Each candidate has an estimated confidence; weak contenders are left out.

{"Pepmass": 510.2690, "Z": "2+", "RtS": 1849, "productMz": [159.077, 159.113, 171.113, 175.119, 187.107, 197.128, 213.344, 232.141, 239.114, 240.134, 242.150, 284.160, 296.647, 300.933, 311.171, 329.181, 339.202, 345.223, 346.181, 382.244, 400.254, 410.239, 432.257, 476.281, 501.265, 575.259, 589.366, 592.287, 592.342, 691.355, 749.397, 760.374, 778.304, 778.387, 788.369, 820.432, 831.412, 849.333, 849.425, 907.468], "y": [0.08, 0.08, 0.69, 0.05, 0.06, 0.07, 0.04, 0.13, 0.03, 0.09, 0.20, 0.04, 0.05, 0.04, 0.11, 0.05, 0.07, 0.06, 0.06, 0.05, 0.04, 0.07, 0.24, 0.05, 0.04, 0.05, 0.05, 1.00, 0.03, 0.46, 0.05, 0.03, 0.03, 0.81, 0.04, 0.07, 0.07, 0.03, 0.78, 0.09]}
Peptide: GLASVC[Carbamidomethyl]SLGR, 99%
PTMs: carbamidomethylation on C6
Elemental formula: C41H74N14O14S
Explained intensity: 85%
Bond coverage: 8 of 9
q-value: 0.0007
Neutral mass: 1018.523 Da
Order not shown by the fragments: G1-L2
Identified fragments:
592.287 y5
778.387 y7
849.425 y8
171.113 b2
691.355 y6
432.257 y4
242.150 b3
232.141 y2
311.171 b4-H2O
159.077 int. AS
159.113 int. SV-CO
410.239 b5-H2O
831.412 y8-H2O
345.223 y3
187.107 int. SV
346.181 y6++
329.181 b4
175.119 y1
575.259 y5-NH3
296.647 y5++
501.265 parent-H2O++
760.374 y7-H2O

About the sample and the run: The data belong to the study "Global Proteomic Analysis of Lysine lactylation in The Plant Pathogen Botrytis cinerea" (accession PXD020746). Proteome-wide survey of lysine lactylation in the necrotrophic plant pathogen Botrytis cinerea. Mycelial proteins from a pooled set of cultures were digested, lactylated peptides were enriched with a pan anti-lactyllysine antibody and identified by LC-MS/MS; there is no comparison between conditions. Recorded for this sample: organism: Botrytis cinerea; strain: B05.10; material: mycelium; genotype: wild type; medium: YEPD; extract: anti-lactyllysine enriched tryptic peptides. Proteins were subjected to digestion with trypsin. Instrument and fragmentation method: Q Exactive HF, HCD.